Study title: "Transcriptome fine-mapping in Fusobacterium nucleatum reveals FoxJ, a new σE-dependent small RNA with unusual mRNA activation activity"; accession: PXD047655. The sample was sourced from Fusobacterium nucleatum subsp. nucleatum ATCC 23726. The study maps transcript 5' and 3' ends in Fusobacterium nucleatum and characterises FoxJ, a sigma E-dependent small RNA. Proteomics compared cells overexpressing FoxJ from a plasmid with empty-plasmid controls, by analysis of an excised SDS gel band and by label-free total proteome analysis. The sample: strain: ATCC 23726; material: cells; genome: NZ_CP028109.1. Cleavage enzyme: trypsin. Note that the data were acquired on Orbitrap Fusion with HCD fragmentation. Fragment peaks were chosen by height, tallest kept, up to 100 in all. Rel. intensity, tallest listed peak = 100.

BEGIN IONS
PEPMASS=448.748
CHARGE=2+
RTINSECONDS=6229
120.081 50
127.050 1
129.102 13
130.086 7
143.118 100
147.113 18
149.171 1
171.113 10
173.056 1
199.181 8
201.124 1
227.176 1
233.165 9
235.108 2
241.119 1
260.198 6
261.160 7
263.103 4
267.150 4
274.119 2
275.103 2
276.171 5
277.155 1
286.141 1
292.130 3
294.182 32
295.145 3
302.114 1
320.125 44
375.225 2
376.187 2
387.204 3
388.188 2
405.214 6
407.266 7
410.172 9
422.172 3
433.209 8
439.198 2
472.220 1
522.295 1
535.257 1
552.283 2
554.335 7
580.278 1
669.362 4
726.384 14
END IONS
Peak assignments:
143.118 → a_2
120.081 → imm. F
320.125 → internal GDF
294.182 → y_2
147.113 → y_1
726.384 → y_6
129.102 → y_1-H2O
171.113 → b_2
233.165 → internal FL-CO
433.209 → internal LGDF
554.335 → y_4
261.160 → internal FL
130.086 → y_1-NH3
407.266 → y_3
276.171 → y_2-H2O
263.103 → internal DF
669.362 → y_5
235.108 → internal DF-CO
376.187 → internal DFL
472.220 → b_5-H2O
173.056 → internal GD
286.141 → internal LGD
277.155 → y_2-NH3
Proposed peptide: GLGDFLFK (secure)
Elemental formula: C44H65N9O11
From protein: Uncharacterized protein (HMPREF0397_0616, D5RBN1)
Position in protein: 2-9
Organism: Fusobacterium nucleatum
Residues whose order the peaks leave open: G1-L2